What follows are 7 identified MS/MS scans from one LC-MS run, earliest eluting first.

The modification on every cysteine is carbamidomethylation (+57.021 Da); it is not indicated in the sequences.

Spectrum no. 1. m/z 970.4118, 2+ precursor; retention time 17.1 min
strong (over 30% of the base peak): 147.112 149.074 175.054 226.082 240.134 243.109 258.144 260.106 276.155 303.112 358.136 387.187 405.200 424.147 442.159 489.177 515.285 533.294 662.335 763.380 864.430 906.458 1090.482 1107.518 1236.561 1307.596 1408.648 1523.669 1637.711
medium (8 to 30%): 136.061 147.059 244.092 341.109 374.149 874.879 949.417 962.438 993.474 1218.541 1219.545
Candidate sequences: {"[Carbamyl]-MQNDTAENETTEKEEK": "99%"}
Mods: carbamylation on the N-terminus; Elemental formula: C75H122N22O36S
Peak assignments: 147.06 = a1, 147.11 = y1, 175.05 = b1, 226.08 = internal-EN-H2O, 243.11 = internal-QN, 244.09 = internal-EN, 258.14 = y2-H2O, 276.16 = y2, 303.11 = b2, 358.14 = internal-QND, 387.19 = y3-H2O, 405.20 = y3, 515.29 = y4-H2O, 533.29 = y4, 662.34 = y5, 763.38 = y6, 864.43 = y7, 874.88 = y15-NH3(2+), 993.47 = y8, 1090.48 = y9-NH3, 1107.52 = y9, 1218.54 = y10-H2O, 1219.55 = y10-H2O 13C, 1236.56 = y10, 1307.60 = y11, 1408.65 = y12, 1523.67 = y13, 1637.71 = y14

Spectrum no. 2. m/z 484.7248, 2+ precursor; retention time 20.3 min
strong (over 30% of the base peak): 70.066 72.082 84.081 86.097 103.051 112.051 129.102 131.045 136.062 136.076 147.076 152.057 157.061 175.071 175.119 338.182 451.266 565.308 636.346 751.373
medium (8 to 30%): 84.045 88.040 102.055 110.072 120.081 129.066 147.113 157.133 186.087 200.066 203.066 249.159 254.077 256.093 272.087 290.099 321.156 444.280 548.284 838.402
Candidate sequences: {"[Carbamyl]-SSDANLYR": "99%"}
Mods: carbamylation on the N-terminus; Elemental formula: C39H61N13O16
Peak assignments: 86.10 = immonium L/I, 88.04 = immonium D, 103.05 = a1, 131.05 = b1, 136.08 = immonium Y, 175.07 = internal-SD-CO, 175.12 = y1, 186.09 = internal-AN, 200.07 = b2-H2O, 203.07 = internal-SD, 321.16 = y2-NH3, 338.18 = y2, 451.27 = y3, 548.28 = y4-NH3, 565.31 = y4, 636.35 = y5, 751.37 = y6, 838.40 = y7

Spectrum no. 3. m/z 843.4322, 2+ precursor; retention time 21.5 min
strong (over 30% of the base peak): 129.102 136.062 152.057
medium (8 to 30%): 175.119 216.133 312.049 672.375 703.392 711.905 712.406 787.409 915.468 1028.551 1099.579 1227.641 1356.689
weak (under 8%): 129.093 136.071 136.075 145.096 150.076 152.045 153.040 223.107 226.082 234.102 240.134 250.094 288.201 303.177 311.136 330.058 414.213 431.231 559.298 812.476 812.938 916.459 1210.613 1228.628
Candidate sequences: {"[Carbamyl]-ASKEQALQDLQQQR": "99%"}
Mods: carbamylation on the N-terminus; Elemental formula: C68H116N24O26
Peak assignments: 175.12 = y1, 303.18 = y2, 414.21 = y3-NH3, 431.23 = y3, 559.30 = y4, 672.38 = y5, 787.41 = y6, 915.47 = y7, 1028.55 = y8, 1099.58 = y9, 1210.61 = y10-NH3, 1227.64 = y10, 1356.69 = y11

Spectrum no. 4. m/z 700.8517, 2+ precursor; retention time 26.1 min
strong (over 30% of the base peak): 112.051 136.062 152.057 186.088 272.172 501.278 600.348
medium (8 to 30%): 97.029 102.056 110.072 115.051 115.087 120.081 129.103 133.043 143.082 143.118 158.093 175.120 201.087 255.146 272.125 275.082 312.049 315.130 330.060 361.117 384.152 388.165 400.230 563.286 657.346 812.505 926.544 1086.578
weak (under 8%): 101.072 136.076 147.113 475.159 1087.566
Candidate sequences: {"[Carbamyl]-AAECNIVVTQPR": "99%"}
Mods: carbamylation on the N-terminus; Elemental formula: C57H97N19O20S
Peak assignments: 101.07 = immonium Q, 102.06 = immonium E, 115.05 = b1, 133.04 = immonium C(cam), 158.09 = a2, 175.12 = y1, 186.09 = b2, 201.09 = internal-AE, 255.15 = y2-NH3, 272.17 = y2, 275.08 = internal-CN, 315.13 = b3, 361.12 = internal-AEC, 388.17 = internal-CNI, 400.23 = y3, 475.16 = b4, 501.28 = y4, 600.35 = y5, 812.51 = y7, 926.54 = y8, 1086.58 = y9

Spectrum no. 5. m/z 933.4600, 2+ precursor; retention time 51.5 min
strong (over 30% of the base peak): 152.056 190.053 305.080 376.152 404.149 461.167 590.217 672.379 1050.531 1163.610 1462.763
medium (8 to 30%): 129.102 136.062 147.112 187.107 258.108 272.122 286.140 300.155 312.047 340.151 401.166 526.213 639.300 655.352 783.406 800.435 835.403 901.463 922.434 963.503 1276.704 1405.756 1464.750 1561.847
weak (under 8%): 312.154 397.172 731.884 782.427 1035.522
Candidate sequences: {"[Acetyl]-M[Oxidation]DVGELLSYQPNRGTK": "99%"}
Mods: acetylation on the N-terminus and oxidation on M1; Elemental formula: C79H128N22O28S
Peak assignments: 129.10 = y1-H2O, 147.11 = y1, 190.05 = b1, 272.12 = internal-DVG, 286.14 = internal-VGE, 300.16 = internal-GEL, 305.08 = b2, 340.15 = b3-CH4SO, 376.15 = a3, 397.17 = b4-CH4SO, 401.17 = internal-DVGE, 404.15 = b3, 461.17 = b4, 526.21 = b5-CH4SO, 590.22 = b5, 639.30 = b6-CH4SO, 655.35 = y6-NH3, 672.38 = y6, 731.88 = y13(2+), 782.43 = y7-H2O, 783.41 = y7-NH3, 800.44 = y7, 963.50 = y8, 1050.53 = y9, 1163.61 = y10, 1276.70 = y11, 1405.76 = y12, 1462.76 = y13, 1561.85 = y14

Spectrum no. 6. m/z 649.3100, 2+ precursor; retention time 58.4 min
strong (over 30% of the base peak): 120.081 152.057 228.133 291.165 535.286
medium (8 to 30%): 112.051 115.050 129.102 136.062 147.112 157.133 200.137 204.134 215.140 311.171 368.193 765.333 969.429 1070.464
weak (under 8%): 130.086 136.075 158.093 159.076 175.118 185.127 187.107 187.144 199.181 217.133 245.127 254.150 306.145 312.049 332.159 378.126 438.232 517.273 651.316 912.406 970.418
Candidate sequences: {"[Carbamyl]-AITGFDDPFSGK": "99%"}
Mods: carbamylation on the N-terminus; Elemental formula: C58H84N14O20
Peak assignments: 115.05 = b1, 120.08 = immonium F, 129.10 = y1-H2O, 130.09 = y1-NH3, 147.11 = y1, 159.08 = internal-TG, 187.11 = y2-NH3, 187.14 = internal-IT-CO, 200.14 = a2, 204.13 = y2, 215.14 = internal-IT, 217.13 = internal-PF-CO, 228.13 = b2, 245.13 = internal-PF, 291.17 = y3, 306.15 = internal-TGF, 311.17 = b3-H2O, 332.16 = internal-PFS, 368.19 = b4-H2O, 378.13 = internal-FDD, 438.23 = y4, 517.27 = y5-H2O, 535.29 = y5, 765.33 = y7, 912.41 = y8, 969.43 = y9

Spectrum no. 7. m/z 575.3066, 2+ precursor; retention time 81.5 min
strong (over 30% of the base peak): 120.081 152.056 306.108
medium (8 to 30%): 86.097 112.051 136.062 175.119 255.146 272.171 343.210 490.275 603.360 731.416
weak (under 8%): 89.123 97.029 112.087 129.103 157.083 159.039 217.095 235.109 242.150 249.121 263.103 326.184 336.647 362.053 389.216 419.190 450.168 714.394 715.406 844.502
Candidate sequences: {"[Carbamyl]-DFLQLFAPR": "99%"}
Mods: carbamylation on the N-terminus; Elemental formula: C54H80N14O14
Peak assignments: 86.10 = immonium L/I, 112.09 = immonium R-NH3, 120.08 = immonium F, 159.04 = b1, 175.12 = y1, 242.15 = internal-LQ, 255.15 = y2-NH3, 272.17 = y2, 306.11 = b2, 326.18 = y3-NH3, 343.21 = y3, 389.22 = internal-FLQ, 419.19 = b3, 490.28 = y4, 603.36 = y5, 714.39 = y6-NH3, 731.42 = y6, 844.50 = y7

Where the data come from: The sample was taken from Homo sapiens. Proteolysis: trypsin. Fragmentation type: HCD.